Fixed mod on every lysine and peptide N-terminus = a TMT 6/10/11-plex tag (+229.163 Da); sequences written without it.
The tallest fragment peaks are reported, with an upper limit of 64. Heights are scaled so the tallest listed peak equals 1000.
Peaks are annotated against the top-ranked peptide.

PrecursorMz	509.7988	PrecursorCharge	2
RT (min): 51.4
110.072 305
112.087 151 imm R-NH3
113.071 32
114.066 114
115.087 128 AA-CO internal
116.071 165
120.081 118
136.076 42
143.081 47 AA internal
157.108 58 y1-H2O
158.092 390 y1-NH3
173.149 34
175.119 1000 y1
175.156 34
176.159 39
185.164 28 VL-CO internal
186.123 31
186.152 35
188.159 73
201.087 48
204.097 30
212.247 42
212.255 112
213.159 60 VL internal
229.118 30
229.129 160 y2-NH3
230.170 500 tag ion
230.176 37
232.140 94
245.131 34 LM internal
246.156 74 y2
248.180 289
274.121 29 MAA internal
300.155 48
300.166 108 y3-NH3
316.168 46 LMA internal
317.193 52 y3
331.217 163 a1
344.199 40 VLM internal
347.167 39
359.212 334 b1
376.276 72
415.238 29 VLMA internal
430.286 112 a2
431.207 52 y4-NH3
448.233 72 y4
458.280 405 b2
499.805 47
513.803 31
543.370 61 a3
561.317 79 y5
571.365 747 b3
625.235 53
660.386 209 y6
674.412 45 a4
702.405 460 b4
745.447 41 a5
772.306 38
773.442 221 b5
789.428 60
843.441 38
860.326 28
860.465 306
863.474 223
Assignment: EVLMAAR
How sure: very strong
Other candidates: none found
Theoretical neutral mass: 1017.5844 Da
Precursor error: -1.3 ppm
Explained intensity: 69%
Organism: Equus caballus
Observed mass: 1017.583 Da
Order not shown by the fragments: none

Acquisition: The sample under study is from Equus caballus. Snap-frozen gluteus medius lysed in RIPA with protease inhibitors, FASP trypsin digestion, TMT11 labelling, fractionation, 125 min PepMap RSLC nanoLC, Q Exactive HF-X, top-20 HCD (120k MS1, 45k MS2). Sample details: strain: Thoroughbred; material: gluteus medius muscle; mixed groups: 5 RER-susceptible and 5 control horses in one TMT11 multiplex. Enzyme: trypsin.